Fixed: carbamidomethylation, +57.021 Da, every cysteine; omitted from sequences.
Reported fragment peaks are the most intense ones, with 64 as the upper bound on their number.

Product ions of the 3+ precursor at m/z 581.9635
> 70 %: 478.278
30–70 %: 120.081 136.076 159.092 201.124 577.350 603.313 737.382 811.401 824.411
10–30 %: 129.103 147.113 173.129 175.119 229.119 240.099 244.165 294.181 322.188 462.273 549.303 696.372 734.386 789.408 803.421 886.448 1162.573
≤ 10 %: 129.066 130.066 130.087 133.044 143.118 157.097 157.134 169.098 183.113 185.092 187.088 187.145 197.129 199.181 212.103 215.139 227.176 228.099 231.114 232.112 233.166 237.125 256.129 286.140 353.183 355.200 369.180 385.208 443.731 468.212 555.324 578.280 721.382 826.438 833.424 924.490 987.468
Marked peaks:
  175.119 y1
  322.188 y2
  478.278 y4
  577.350 y5
  737.382 y6
  824.411 y7
  987.468 y8
  157.097 b2
  385.208 b4
  555.324 b6
  129.103 a2
  201.124 int. ID-28
  229.119 int. ID
  286.140 int. GID
  120.081 immonium F
  133.044 immonium C(cam)
  136.076 immonium Y
Match: VGIDLGTTYSCVGVFR
Confidence: 0.99
Modifications: only the fixed ones
Calculated mass: 1742.8662 Da
Bond coverage: 10 of 15
Residues the ladder does not order: V1-G2, I3-D4, L5-G6, G13-V14

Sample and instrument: The sample comes from Sordaria macrospora. Conditions of this sample: material: mycelium; medium: biomalt maize medium (BMM), liquid; time: 3 days growth; extract: anti-TagRFP-T pulldown, in-gel tryptic digest. Digestion enzyme: trypsin. Acquisition instrument: Q Exactive HF. Multiply charged fragments may be listed at their singly charged m/z, since the data were charge-deconvoluted.